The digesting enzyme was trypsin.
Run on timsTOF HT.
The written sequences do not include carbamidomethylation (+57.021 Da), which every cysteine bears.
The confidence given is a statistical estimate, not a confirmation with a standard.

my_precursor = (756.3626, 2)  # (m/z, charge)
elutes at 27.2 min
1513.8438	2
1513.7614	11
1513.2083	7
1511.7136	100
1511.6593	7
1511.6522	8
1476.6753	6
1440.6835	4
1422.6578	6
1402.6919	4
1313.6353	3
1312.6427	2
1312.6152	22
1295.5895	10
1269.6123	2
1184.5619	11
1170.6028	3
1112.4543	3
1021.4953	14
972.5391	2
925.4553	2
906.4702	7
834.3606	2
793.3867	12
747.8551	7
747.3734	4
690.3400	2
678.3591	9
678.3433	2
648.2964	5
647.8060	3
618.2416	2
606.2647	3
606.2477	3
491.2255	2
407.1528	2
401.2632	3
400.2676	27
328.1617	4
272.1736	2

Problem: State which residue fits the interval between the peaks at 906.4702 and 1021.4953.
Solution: Observed difference: 115.0251. Matching residue: aspartate (D). Residue mass: 115.0269.

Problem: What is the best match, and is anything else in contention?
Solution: AQQYDLDYDPRK
Estimated confidence: 99%

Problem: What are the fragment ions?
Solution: {"p": 1511.7136, "y3": 400.2676, "y10": 1312.6152, "y8": 1021.4953, "y6": 793.3867, "y9": 1184.5619, "y10-NH3": 1295.5895, "y5": 678.3591, "y7": 906.4702, "p-NH3++": 747.8551, "y11-H2O": 1422.6578, "y10-NH3++": 648.2964, "y11": 1440.6835, "b3": 328.1617, "b9": 1112.4543, "y10-H2O++": 647.8060, "b5": 606.2477, "b7": 834.3606, "b4": 491.2255}

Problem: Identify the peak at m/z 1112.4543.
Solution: mz=1112.4543; ion=b9; description=the first 9 residues (AQQYDLDYD), charge 1+

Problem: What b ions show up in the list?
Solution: b3, b4, b5, b7 and b9.